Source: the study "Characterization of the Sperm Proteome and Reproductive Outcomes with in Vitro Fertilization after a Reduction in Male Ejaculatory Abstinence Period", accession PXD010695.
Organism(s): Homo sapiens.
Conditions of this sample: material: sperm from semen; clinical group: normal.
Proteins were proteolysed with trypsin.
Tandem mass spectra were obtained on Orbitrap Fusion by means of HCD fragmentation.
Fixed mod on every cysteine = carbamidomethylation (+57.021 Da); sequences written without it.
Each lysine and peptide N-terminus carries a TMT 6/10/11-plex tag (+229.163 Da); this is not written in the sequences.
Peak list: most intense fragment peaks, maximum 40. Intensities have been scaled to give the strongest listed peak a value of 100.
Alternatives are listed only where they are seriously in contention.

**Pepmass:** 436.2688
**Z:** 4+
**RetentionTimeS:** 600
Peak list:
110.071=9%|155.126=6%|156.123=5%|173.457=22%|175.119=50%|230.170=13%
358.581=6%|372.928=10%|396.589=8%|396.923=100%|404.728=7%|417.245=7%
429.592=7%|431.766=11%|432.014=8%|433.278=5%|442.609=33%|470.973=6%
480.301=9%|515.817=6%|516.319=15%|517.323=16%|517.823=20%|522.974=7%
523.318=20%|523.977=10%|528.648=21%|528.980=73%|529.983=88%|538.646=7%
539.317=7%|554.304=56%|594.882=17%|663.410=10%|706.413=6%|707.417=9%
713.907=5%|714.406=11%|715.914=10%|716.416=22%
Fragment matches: y1 (175.119), y3 (417.245), y4 (554.304), b3 3+ (358.581), b4 2+ (594.882), b4 3+ (396.923), b5 2+ (663.410), b5 3+ (442.609), b6 3+ (480.301), b7 3+ (523.318), p-H2O 4+ (431.766), p-NH3 4+ (432.014), imm. H (110.071), tag ion (230.170)
Candidates:
  KKEDHLER - probable, 95%
Modifications: only the fixed ones; Chemical formula: C68[13C]12H135N18[15N]3O21; Bond coverage: 5 of 7; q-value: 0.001; Taxon: Homo sapiens; Observed mass: 1741.046 Da; Order not shown by the fragments: K1-E3